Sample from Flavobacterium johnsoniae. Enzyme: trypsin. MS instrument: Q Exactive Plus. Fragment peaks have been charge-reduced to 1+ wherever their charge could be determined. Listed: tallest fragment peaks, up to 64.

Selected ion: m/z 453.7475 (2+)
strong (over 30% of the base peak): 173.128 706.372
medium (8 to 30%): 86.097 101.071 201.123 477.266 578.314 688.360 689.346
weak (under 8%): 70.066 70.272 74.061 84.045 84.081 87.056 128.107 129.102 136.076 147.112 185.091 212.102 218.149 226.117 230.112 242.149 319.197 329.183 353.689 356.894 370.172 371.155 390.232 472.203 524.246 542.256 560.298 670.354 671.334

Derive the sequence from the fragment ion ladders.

The precursor is at m/z 453.7475, its charge is 2+, and its neutral mass is 905.480 Da.

y ions, from the C-terminus, starting at water plus a proton (19.018):
y1 147.112: +128.094 = K
y2 218.149: +71.037 = A
y3 319.197: +101.048 = T
y4 390.232: +71.035 = A
y5 477.266: +87.034 = S
y6 578.314: +101.048 = T
y7 706.372: +128.058 = Q
The last y ion falls 200.12 short of MH+, which corresponds to possibly L/I + S, or T + V

b series, reading in from the N-terminus, initial value a proton (1.007):
b2 201.123: +200.116 = possibly L/I + S, or T + V
b3 329.183: +128.060 = Q
b(n) 689.346: +360.163 = a gap (residues unknown)
From the final b ion to the full peptide (MH+, water subtracted): 199.13 = possibly A + K

Sequence with mass gaps: (200.116 Da)QTSATAK.

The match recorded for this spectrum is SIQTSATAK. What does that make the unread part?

SI weighs 200.116, for the gap of 200.116.
Peptide mass: 905.482 Da (calculated).

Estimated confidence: confident
Peaks accounted for:
74.061,immonium T
84.045,immonium Q-17
84.081,immonium K-17
86.097,immonium L/I
101.071,immonium Q
129.102,y1-18
147.112,y1
173.128,a2
201.123,b2
212.102,internal-QT-18
218.149,y2
230.112,internal-QT
242.149,internal-IQ
319.197,y3
329.183,b3
353.689,y7(2+)
390.232,y4
477.266,y5
560.298,y6-18
578.314,y6
671.334,b7-18
688.360,y7-18
689.346,b7
706.372,y7